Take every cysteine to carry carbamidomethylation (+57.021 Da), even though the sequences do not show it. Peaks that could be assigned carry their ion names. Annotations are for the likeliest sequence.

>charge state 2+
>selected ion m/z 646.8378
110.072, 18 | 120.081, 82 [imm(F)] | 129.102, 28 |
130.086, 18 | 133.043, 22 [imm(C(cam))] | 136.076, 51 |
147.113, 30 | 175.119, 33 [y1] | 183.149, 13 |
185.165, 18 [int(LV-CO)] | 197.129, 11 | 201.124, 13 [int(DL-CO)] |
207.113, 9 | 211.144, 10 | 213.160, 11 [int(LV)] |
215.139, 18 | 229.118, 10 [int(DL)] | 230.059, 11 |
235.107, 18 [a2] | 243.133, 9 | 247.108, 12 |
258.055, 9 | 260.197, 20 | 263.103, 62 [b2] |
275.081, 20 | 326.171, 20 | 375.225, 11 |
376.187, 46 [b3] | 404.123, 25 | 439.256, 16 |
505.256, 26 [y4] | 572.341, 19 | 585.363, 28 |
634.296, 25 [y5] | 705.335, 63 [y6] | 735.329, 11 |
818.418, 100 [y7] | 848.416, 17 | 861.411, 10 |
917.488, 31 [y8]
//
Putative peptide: FDLVLAEACVR
ID confidence: 99%
Formula: C57H93N15O17S
Intensity explained: 56%
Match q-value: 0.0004
Observed mass: 1291.661 Da
Residues whose order the peaks leave open: F1-D2, A8-V10

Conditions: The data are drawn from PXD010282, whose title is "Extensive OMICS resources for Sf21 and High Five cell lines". Species listed for the study: Spodoptera frugiperda and Trichoplusia ni. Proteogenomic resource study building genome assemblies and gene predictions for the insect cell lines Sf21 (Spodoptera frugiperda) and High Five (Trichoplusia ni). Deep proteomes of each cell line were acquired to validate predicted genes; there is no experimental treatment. enzyme=trypsin. Fragments with a clear isotope pattern were recalculated as singly charged ions.